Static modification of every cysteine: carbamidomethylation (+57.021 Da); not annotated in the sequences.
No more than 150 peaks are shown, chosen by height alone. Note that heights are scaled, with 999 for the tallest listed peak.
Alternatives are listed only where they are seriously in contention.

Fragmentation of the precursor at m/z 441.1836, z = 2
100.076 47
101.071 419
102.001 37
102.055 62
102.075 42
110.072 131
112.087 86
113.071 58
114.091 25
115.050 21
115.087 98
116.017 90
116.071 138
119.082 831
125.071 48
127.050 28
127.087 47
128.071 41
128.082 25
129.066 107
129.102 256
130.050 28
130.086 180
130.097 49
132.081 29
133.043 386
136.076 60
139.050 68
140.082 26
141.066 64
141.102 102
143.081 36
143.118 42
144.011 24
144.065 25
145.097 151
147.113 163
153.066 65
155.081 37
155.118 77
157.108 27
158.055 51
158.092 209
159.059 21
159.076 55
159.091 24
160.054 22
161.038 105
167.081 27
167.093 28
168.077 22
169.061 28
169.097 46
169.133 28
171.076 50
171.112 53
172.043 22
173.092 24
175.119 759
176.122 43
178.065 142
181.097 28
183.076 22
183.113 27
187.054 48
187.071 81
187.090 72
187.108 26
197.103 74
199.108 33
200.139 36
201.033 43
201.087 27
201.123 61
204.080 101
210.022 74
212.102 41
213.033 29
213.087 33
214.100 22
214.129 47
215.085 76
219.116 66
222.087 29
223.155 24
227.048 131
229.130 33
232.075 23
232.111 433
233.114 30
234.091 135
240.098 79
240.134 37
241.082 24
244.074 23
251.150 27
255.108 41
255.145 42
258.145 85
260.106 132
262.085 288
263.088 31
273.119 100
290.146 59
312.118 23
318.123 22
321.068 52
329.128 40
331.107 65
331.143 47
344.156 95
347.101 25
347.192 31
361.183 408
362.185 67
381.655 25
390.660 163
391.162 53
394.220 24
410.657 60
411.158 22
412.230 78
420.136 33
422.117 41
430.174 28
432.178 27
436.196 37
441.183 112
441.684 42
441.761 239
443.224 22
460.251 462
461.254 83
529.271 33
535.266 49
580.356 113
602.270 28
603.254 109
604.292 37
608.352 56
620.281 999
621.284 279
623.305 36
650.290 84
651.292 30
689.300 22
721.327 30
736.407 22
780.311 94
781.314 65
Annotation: 175.12: y1, 290.15: y2, 361.18: y3, 460.25: y4, 620.28: y5, 780.31: y6, 390.66: y6(2+), 262.09: b2, 422.12: b3, 157.11: y1-18, 158.09: y1-17, 273.12: y2-17, 344.16: y3-17, 443.22: y4-17, 602.27: y5-18, 603.25: y5-17, 381.66: y6-18(2+), 244.07: b2-18, 234.09: a2, 432.18: prec-18(2+), 441.18: prec(2+), 331.14: int(CVA), 420.14: int(CCV), 112.09: imm(R-17), 133.04: imm(C(cam)), 176.12: y1 isotope, 263.09: b2 isotope, 362.19: y3 isotope, 391.16: y6(2+) isotope, 441.68: prec(2+) isotope, 461.25: y4 isotope, 621.28: y5 isotope, 781.31: y6 isotope
Suggested sequence: TCCVADR
Estimated probability: 99%
PTMs: only the fixed ones
Calculated mass: 880.3531 Da
Matched intensity: 40%
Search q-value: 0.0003
Neutral mass: 880.353 Da
Residues whose order the peaks leave open: none

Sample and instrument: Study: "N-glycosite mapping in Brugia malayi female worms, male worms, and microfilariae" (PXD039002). organism=Brugia malayi. The study maps N-linked glycosylation sites across the proteome of the filarial parasite Brugia malayi at three host stages: adult female worms, adult male worms and microfilariae. Tryptic peptides were deglycosylated with PNGase F in 18O water, either without enrichment (total) or after Fbs1-GYR enrichment of N-glycopeptides. Each stage sample was a pooled lysate analysed in technical triplicate. The sample: material: microfilariae; time: microfilariae; treatment: PNGase F deglycosylation in 18O water; extract: total tryptic peptides (no enrichment). Proteolytic enzyme: trypsin. Acquisition details: instrument Q Exactive, fragmentation HCD.